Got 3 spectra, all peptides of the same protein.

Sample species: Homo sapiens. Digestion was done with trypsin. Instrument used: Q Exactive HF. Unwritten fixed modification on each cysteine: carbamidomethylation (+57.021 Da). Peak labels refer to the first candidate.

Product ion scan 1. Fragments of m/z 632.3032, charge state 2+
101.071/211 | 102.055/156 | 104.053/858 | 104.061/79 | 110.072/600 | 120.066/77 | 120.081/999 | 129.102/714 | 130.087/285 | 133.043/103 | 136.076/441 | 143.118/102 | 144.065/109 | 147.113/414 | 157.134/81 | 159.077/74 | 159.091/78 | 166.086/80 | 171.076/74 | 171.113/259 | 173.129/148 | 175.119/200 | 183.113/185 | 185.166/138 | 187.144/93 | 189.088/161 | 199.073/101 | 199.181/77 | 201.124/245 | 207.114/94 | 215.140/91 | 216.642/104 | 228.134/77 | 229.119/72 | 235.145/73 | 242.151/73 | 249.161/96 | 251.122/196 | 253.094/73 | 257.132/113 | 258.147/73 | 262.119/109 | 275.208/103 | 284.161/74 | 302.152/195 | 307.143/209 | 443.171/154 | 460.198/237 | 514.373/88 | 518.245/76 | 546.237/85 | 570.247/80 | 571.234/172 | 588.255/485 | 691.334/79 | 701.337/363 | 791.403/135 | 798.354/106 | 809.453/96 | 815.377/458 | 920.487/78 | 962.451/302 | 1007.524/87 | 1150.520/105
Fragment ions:
ion	m/z
immonium Q	101.071
immonium M	104.053
immonium H	110.072
immonium F	120.081
y_1-H2O+	129.102
y_1-NH3+	130.087
immonium C(cam)	133.043
a_2+	143.118
y_1+	147.113
b_2+	171.113
int(NI)	228.134
int(IQ)	242.151
int(FN)	262.119
b_3+	302.152
y_2+	307.143
y_3-NH3+	443.171
y_3+	460.198
b_5-NH3+	546.237
y_4-H2O+	570.247
y_4-NH3+	571.234
y_4+	588.255
y_5+	701.337
y_6-NH3+	798.354
y_6+	815.377
y_7+	962.451
y_9+	1150.520
Putative peptide: LGMFNIQH(ox)CK - 90%

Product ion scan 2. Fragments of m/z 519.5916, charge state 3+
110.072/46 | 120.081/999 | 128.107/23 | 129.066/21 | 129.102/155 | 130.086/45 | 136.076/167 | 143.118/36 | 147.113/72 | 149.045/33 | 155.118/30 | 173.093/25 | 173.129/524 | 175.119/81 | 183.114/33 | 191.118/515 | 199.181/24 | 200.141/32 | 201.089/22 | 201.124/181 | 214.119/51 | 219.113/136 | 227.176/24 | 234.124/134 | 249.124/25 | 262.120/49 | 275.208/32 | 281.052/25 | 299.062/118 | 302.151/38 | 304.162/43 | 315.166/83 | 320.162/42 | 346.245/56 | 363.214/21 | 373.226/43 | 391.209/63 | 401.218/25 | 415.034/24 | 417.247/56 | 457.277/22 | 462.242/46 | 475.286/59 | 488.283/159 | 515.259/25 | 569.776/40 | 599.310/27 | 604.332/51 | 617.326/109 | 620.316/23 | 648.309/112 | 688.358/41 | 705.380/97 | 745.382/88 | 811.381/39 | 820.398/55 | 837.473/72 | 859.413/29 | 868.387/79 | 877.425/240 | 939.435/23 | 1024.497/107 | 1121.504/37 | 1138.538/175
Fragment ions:
ion	m/z
immonium F	120.081
y_1-H2O+	129.102
y_1-NH3+	130.086
y_1+	147.113
int(EA-CO)	173.093
int(TV-CO)	173.129
int(TV-H2O)	183.114
a_2+	191.118
int(AK)	200.141
int(EA)	201.089
int(TV)	201.124
int(VN)	214.119
b_2+	219.113
int(NF-CO)	234.124
int(FT)	249.124
int(NF)	262.120
y_2+	275.208
b_3-H2O+	302.151
int(TVN)	315.166
b_3+	320.162
y_3+	346.245
b_4-H2O+	401.218
y_4-H2O+	457.277
y_4+	475.286
b_5-H2O+	515.259
y_10++	569.776
y_5+	604.332
y_6-NH3+	688.358
y_6+	705.380
y_7+	820.398
y_8-H2O+	859.413
y_8+	877.425
y_9+	1024.497
y_10-NH3+	1121.504
y_10+	1138.538
Putative peptide: AFTVNFGDTEEAKK - 99%

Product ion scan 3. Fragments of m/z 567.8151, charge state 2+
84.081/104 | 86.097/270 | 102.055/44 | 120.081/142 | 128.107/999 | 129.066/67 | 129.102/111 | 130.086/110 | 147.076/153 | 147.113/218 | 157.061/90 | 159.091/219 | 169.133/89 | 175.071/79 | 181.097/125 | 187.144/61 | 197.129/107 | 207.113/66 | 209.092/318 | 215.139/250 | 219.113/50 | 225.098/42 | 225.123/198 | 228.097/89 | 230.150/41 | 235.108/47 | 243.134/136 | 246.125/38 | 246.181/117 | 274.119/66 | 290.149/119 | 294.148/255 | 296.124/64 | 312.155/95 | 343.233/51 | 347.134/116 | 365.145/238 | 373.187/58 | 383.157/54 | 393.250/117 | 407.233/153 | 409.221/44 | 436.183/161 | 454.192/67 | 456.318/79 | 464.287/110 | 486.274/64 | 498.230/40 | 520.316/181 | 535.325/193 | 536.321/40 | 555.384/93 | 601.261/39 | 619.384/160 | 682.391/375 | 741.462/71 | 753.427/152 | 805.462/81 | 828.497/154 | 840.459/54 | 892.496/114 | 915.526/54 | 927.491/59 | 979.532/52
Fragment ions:
ion	m/z
immonium K-NH3	84.081
immonium L/I	86.097
a_1+	128.107
y_1-H2O+	129.102
y_1-NH3+	130.086
int(SS-CO)	147.076
y_1+	147.113
int(SS-H2O)	157.061
immonium W	159.091
int(SS)	175.071
a_2+	215.139
b_2-H2O+	225.123
y_2-CH4SO+	230.150
b_2+	243.134
int(SW-CO)	246.125
int(SW)	274.119
y_2+	294.148
b_3-H2O+	312.155
y_3-CH4SO+	343.233
int(SWV)	373.187
y_3+	407.233
y_4-CH4SO+	456.318
int(SWVL)	486.274
b_4-H2O+	498.230
y_4+	520.316
y_5-CH4SO+	555.384
y_5+	619.384
y_6-CH4SO+	741.462
y_6+	805.462
y_7-CH4SO+	828.497
y_7+	892.496
y_8-CH4SO+	915.526
y_8+	979.532
Putative peptide: (ac)-LSSWVLLM(ox)K - 90%

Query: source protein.
Alpha-1-antitrypsin (SERPINA1, P01009).

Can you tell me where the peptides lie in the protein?
AFTVNFGDTEEAKK (166-179), LGMFNIQHCK (248-257), LSSWVLLMK (259-267).

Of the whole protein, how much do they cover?
The peptides include 33 of the 418 residues of the protein (8%).